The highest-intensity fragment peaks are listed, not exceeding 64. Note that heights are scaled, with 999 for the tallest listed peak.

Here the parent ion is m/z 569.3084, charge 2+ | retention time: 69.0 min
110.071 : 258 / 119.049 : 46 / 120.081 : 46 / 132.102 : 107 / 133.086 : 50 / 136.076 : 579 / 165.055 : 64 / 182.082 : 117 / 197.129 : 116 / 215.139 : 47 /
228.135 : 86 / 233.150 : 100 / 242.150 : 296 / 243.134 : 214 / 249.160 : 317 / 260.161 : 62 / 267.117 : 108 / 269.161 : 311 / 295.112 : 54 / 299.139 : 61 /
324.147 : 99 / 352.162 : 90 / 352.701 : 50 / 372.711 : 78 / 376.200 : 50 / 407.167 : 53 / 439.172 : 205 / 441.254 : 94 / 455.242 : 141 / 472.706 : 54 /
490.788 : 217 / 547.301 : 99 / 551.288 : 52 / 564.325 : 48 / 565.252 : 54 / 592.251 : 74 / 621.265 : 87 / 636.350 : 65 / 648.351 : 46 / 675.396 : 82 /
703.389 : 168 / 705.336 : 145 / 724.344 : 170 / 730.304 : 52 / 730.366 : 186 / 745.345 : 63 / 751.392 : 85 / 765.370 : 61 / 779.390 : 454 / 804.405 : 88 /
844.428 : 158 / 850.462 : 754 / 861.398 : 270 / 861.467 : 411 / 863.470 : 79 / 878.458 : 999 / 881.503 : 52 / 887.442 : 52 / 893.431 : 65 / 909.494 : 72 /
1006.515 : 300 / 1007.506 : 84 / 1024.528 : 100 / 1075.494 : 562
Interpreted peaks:
878.458  b_7
850.462  a_7
136.076  Imm-Y
779.390  b_6
861.467  y_7
249.160  a_2
1006.515  b_8
242.150  y_2-H2O
243.134  y_2-NH3
132.102  y_1
1024.528  y_8
547.301  b_4
751.392  a_6
1007.506  y_8-NH3
260.161  y_2
648.351  b_5
Top candidate: LYNRTMVQL [0.99]
PTMs: none | Elemental formula: C50H84N14O14S | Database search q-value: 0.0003 | Order not fixed by the main ion series: N3-R4

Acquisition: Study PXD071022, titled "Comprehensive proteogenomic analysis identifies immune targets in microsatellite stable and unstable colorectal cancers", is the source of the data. The sample is from Homo sapiens. Protease: none. The spectra were recorded on Orbitrap Ascend.